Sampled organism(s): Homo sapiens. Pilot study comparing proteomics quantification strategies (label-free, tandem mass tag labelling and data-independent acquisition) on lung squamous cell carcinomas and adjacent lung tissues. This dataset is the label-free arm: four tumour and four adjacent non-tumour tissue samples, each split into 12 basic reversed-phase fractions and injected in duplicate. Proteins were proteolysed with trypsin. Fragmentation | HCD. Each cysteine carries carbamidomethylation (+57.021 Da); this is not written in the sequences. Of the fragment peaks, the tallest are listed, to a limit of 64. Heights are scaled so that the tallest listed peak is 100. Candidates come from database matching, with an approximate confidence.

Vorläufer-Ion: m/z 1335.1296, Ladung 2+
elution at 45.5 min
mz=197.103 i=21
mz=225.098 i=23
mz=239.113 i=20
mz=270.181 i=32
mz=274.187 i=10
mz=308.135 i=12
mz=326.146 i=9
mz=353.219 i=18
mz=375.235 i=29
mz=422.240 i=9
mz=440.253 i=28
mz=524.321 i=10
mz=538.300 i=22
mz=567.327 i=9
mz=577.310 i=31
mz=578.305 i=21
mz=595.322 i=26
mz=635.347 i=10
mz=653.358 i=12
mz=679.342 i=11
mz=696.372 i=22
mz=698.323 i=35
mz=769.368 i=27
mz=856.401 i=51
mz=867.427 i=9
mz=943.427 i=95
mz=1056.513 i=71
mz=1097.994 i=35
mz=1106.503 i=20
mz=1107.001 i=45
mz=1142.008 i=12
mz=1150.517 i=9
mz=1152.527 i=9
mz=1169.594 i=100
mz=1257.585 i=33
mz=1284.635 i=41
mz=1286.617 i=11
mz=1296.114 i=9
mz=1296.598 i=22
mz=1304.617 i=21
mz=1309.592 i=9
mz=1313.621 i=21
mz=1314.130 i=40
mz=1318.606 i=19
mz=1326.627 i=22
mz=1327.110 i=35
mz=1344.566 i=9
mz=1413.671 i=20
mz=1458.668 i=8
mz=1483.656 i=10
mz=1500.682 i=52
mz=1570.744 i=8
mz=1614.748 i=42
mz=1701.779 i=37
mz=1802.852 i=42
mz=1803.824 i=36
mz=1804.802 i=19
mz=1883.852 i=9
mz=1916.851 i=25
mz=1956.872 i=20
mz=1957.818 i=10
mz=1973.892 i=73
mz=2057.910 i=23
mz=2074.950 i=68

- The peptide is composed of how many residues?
  It has 24 residues.

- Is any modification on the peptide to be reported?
  Yes, namely carbamylation on the N-terminus.

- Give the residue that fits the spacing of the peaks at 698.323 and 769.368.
  The gap comes to 71.045. The residue that fits is alanine (A), residue mass 71.037.

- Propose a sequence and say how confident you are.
    [Carbamyl]-LLTSHTGNTSNSEDILSSACYTVR | very high, 99%

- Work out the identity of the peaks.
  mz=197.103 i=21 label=internal SH-CO
mz=225.098 i=23 label=internal SH
mz=239.113 i=20 label=internal HT
mz=270.181 i=32 label=b2
mz=274.187 i=10 label=y2
mz=308.135 i=12 label=internal TSH-H2O
mz=326.146 i=9 label=internal TSH
mz=353.219 i=18 label=b3-H2O
mz=375.235 i=29 label=y3
mz=422.240 i=9 label=?
mz=440.253 i=28 label=b4-H2O
mz=524.321 i=10 label=?
mz=538.300 i=22 label=y4
mz=567.327 i=9 label=a5
mz=577.310 i=31 label=b5-H2O
mz=578.305 i=21 label=?
mz=595.322 i=26 label=b5
mz=635.347 i=10 label=?
mz=653.358 i=12 label=?
mz=679.342 i=11 label=?
mz=696.372 i=22 label=b6
mz=698.323 i=35 label=y5
mz=769.368 i=27 label=y6
mz=856.401 i=51 label=y7
mz=867.427 i=9 label=b8
mz=943.427 i=95 label=y8
mz=1056.513 i=71 label=y9
mz=1097.994 i=35 label=y20-NH3 2+
mz=1106.503 i=20 label=y20 2+
mz=1107.001 i=45 label=y20 2+ 13C
mz=1142.008 i=12 label=?
mz=1150.517 i=9 label=?
mz=1152.527 i=9 label=b11-NH3
mz=1169.594 i=100 label=y10
mz=1257.585 i=33 label=?
mz=1284.635 i=41 label=y11
mz=1286.617 i=11 label=?
mz=1296.114 i=9 label=?
mz=1296.598 i=22 label=?
mz=1304.617 i=21 label=?
mz=1309.592 i=9 label=?
mz=1313.621 i=21 label=?
mz=1314.130 i=40 label=?
mz=1318.606 i=19 label=?
mz=1326.627 i=22 label=parent-NH3 2+
mz=1327.110 i=35 label=?
mz=1344.566 i=9 label=?
mz=1413.671 i=20 label=y12
mz=1458.668 i=8 label=?
mz=1483.656 i=10 label=b14-NH3
mz=1500.682 i=52 label=b14
mz=1570.744 i=8 label=?
mz=1614.748 i=42 label=y14
mz=1701.779 i=37 label=y15
mz=1802.852 i=42 label=y16
mz=1803.824 i=36 label=?
mz=1804.802 i=19 label=?
mz=1883.852 i=9 label=b18-NH3
mz=1916.851 i=25 label=y17
mz=1956.872 i=20 label=y18-NH3
mz=1957.818 i=10 label=?
mz=1973.892 i=73 label=y18
mz=2057.910 i=23 label=y19-NH3
mz=2074.950 i=68 label=y19

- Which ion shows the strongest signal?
  mz=1169.594; ion=y10; description=the last 10 residues (ILSSACYTVR), charge 1+